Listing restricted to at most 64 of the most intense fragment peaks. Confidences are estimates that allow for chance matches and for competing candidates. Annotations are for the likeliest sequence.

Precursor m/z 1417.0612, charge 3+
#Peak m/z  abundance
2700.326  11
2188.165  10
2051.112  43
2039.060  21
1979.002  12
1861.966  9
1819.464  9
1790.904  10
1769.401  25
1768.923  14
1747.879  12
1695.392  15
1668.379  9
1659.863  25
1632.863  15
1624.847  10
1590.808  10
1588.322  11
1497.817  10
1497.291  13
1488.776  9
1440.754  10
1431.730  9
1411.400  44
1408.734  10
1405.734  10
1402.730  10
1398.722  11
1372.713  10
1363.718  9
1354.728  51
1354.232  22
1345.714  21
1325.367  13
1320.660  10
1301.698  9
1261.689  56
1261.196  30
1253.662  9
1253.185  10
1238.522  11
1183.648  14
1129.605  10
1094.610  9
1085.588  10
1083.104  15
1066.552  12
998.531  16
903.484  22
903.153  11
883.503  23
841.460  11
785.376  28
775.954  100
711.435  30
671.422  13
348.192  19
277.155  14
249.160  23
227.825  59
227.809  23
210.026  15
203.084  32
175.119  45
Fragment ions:
175.119  y1 +R
671.422  y6
711.435  y13^2
775.954  y14^2 +E
1083.104  y20^2
1261.196  y23^2 +RAE
1354.232  y25^2 +AD
277.155  b2 +YI
348.192  b3 +A
1345.714  y25-17^2
1402.730  y26-18^2
1431.730  y27-17^2
1588.322  y30-17^2
249.160  a2
1411.400  prec-17^3
1261.689  y23^2 M+1
1354.728  y25^2 M+1
What it could be:
  YIAYSVFAAAAELGDADRAELASEVDEALAPLREQGLVVR (prob. 60%)

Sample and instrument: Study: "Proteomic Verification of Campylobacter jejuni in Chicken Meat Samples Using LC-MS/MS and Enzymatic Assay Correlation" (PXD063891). The sample: material: bacterial colonies isolated from retail chicken meat; medium: selective agar, microaerobic, 37 °C; extract: whole-cell lysate, in-gel trypsin digest. Proteolysis: trypsin. MS instrument: Orbitrap Exploris 240.